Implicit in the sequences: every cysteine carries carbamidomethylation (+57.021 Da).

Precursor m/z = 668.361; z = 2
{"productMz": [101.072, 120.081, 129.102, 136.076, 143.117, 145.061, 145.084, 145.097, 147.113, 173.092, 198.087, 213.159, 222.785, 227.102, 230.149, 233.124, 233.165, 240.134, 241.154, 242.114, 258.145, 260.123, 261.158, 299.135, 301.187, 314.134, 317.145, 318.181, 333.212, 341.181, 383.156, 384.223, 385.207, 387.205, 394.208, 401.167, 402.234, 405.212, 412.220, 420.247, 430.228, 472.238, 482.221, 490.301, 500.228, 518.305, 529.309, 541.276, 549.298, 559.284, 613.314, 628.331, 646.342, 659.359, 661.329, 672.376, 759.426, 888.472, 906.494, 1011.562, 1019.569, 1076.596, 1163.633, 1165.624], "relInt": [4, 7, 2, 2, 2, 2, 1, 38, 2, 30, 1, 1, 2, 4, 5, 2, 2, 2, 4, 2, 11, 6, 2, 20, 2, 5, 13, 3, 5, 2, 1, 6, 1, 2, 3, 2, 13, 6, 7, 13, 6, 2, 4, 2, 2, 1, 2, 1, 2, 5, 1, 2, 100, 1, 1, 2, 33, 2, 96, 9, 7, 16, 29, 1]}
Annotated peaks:
m/z 120.08: F immonium
m/z 129.10: y1-H2O
m/z 145.06: internal SG
m/z 145.10: a2
m/z 147.11: y1
m/z 173.09: b2
m/z 227.10: internal PE
m/z 233.17: internal IF-CO
m/z 240.13: internal SGI-H2O
m/z 242.11: b3-H2O
m/z 258.15: internal SGI
m/z 260.12: b3
m/z 261.16: internal IF
m/z 299.14: b4-H2O
m/z 314.13: internal PES
m/z 317.15: b4
m/z 318.18: internal GIF
m/z 333.21: y3
m/z 401.17: internal PESS
m/z 402.23: y4-H2O
m/z 405.21: internal SGIF
m/z 412.22: b5-H2O
m/z 420.25: y4
m/z 430.23: b5
m/z 559.28: b6-H2O
m/z 628.33: y6-H2O
m/z 646.34: y6
m/z 659.36: parent-H2O++
m/z 672.38: b7-H2O
m/z 759.43: y7
m/z 888.47: y8-H2O
m/z 906.49: y8
m/z 1019.57: y9
m/z 1076.60: y10
m/z 1163.63: y11
Possible peptides:
1. TASGIFLPESSVK (0.99)
Theoretical neutral mass: 1334.7082 Da
Bond coverage: 9 of 12
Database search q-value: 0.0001
Taxon: Verticillium dahliae

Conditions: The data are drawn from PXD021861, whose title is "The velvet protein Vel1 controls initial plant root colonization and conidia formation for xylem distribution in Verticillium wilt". The sample under study is from Verticillium dahliae JR2. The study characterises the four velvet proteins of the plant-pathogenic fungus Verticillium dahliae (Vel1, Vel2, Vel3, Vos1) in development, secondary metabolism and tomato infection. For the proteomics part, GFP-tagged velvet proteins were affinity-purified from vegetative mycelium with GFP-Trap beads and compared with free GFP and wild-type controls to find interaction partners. Sample details: strain: JR2; material: mycelium; medium: potato dextrose medium; time: 72 h growth; extract: GFP-Trap affinity pull-down. Peptides were generated by digestion with trypsin. The data come from Q Exactive HF. Charge deconvolution was applied to those fragments whose charge was readable.